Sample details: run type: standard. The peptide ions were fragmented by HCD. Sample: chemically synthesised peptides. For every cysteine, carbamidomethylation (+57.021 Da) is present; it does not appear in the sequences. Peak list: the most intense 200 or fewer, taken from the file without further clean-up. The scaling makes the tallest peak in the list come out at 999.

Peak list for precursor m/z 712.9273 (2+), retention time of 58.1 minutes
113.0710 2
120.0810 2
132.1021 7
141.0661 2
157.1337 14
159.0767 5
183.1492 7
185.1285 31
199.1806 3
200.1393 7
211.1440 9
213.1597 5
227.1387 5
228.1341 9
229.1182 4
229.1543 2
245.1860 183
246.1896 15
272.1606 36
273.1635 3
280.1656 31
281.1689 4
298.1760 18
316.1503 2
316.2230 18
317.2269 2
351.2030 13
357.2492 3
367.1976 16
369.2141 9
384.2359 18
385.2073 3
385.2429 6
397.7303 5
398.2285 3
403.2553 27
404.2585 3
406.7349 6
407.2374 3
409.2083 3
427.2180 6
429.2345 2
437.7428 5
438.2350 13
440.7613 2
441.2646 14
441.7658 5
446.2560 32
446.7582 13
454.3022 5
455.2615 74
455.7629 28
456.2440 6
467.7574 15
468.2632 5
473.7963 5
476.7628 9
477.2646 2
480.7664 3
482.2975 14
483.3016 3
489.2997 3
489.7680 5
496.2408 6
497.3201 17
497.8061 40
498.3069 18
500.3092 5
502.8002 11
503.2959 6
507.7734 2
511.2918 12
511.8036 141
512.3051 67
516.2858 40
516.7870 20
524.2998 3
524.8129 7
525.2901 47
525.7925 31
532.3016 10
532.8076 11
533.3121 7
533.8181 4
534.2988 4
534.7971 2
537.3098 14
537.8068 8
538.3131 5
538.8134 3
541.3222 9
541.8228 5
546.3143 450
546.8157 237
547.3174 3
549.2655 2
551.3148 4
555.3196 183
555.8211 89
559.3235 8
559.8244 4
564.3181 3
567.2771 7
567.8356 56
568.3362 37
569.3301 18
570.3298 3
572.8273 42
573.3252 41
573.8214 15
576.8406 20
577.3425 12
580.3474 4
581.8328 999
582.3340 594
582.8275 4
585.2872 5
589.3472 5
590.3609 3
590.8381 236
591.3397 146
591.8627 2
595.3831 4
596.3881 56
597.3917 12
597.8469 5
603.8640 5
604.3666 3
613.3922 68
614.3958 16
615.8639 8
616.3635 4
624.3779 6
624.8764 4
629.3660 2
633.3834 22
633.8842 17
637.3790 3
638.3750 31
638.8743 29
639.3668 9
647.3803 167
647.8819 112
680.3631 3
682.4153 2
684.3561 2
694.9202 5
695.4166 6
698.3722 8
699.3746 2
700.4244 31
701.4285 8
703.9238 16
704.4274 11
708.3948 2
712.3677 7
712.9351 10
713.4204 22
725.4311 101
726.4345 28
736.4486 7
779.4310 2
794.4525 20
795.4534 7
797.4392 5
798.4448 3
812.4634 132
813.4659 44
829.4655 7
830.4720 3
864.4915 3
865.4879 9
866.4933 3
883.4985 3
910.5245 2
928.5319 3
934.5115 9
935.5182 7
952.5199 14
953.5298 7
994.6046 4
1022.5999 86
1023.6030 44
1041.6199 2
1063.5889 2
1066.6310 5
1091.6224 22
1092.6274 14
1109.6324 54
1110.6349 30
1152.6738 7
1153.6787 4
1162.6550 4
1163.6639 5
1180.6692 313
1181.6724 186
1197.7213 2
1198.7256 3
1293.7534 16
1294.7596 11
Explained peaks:
ion	m/z
y1	132.1021
y2	245.1860
y3	316.2230
y4	403.2553
y6	613.3922
y7	700.4244
y8	829.4655
y9	928.5319
y10	1041.6199
y11	1197.7213
b2	228.1341
b3	384.2359
b4	497.3201
b5	596.3881
b6	725.4311
b7	812.4634
b7²⁺	406.7349
b8²⁺	455.2615
b9	1022.5999
b9²⁺	511.8036
b10	1109.6324
b10²⁺	555.3196
b11	1180.6692
b11²⁺	590.8381
b12	1293.7534
b12²⁺	647.3803
y4-H2O	385.2429
y6-H2O	595.3831
y7-H2O	682.4153
y9-H2O	910.5245
y11-H2O²⁺	590.3609
b7-H2O	794.4525
b7-H2O²⁺	397.7303
b8-H2O²⁺	446.2560
b9-H2O²⁺	502.8002
b10-H2O	1091.6224
b10-H2O²⁺	546.3143
b11-H2O	1162.6550
b11-H2O²⁺	581.8328
b12-H2O²⁺	638.3750
a2	200.1393
a9	994.6046
a11	1152.6738
p-H2O²⁺	703.9238
internal SA-H2O	141.0661
internal AL-CO	157.1337
internal SA	159.0767
internal PL-CO	183.1492
internal AL	185.1285
internal PL	211.1440
internal IV	213.1597
internal VE	229.1182
internal LSA	272.1606
internal SPL-H2O	280.1656
internal SPL	298.1760
internal VES	316.1503
internal PLSA	369.2141
internal SPLS	385.2073
internal ESPL	427.2180
internal IVES	429.2345
internal PLSAL	482.2975
internal RIVE	498.3069
y2+i	246.1896
internal LSA+i	273.1635
internal SPL-H2O+i	281.1689
y3+i	317.2269
b7-H2O²⁺+i	398.2285
y4+i	404.2585
b7²⁺+i	407.2374
b8-H2O²⁺+i	446.7582
b8²⁺+i	455.7629
internal PLSAL+i	483.3016
b9²⁺+i	512.3051
b10-H2O²⁺+i	546.8157
b10-H2O²⁺+2i	547.3174
b10²⁺+i	555.8211
b11-H2O²⁺+i	582.3340
b11²⁺+i	591.3397
b5+i	597.3917
y6+i	614.3958
b12-H2O²⁺+i	638.8743
b12²⁺+i	647.8819
y7+i	701.4285
p-H2O²⁺+i	704.4274
b6+i	726.4345
b7-H2O+i	795.4534
b7+i	813.4659
y8+i	830.4720
b9+i	1023.6030
b10-H2O+i	1092.6274
b10+i	1110.6349
a11+i	1153.6787
b11-H2O+i	1163.6639
b11+i	1181.6724
y11+i	1198.7256
b12+i	1294.7596
Candidate: NLRIVESPLSALL (99%)
Modified residues: none; Matched intensity: 85%; Precursor neutral mass: 1423.840 Da